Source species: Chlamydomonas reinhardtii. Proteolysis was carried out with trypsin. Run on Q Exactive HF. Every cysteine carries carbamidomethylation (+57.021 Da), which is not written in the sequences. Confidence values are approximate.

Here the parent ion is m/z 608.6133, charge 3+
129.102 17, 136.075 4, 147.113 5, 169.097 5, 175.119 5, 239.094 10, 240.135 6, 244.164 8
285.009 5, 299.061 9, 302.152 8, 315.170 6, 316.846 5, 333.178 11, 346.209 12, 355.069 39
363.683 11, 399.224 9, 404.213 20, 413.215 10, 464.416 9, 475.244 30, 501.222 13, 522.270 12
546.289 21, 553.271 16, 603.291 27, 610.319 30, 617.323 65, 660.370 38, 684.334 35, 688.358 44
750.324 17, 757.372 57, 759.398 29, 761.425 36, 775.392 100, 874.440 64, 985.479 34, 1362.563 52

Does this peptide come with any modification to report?
Yes. On the peptide: oxidation on M3 and oxidation on M6.

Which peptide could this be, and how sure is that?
{"KQM[Oxidation]AQM[Oxidation]AEDAAAAAAGEK": 0.99}

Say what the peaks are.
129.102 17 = y1-H2O+, 136.075 4 = none, 147.113 5 = y1+, 169.097 5 = none, 175.119 5 = none, 239.094 10 = none, 240.135 6 = b2-NH3+, 244.164 8 = none
285.009 5 = none, 299.061 9 = none, 302.152 8 = b5++, 315.170 6 = y3-H2O+, 316.846 5 = none, 333.178 11 = y3+, 346.209 12 = none, 355.069 39 = none
363.683 11 = none, 399.224 9 = none, 404.213 20 = y4+, 413.215 10 = none, 464.416 9 = none, 475.244 30 = y5+, 501.222 13 = none, 522.270 12 = none
546.289 21 = y6+, 553.271 16 = none, 603.291 27 = b5+, 610.319 30 = none, 617.323 65 = y7+, 660.370 38 = none, 684.334 35 = none, 688.358 44 = y8+
750.324 17 = b6+, 757.372 57 = none, 759.398 29 = y9+, 761.425 36 = none, 775.392 100 = none, 874.440 64 = y10+, 985.479 34 = none, 1362.563 52 = none

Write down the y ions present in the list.
y1, y3, y4, y5, y6, y7, y8, y9 and y10.

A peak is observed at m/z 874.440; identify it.
What appears at m/z 874.440 is y10+, namely the last 10 residues (DAAAAAAGEK), charge 1+.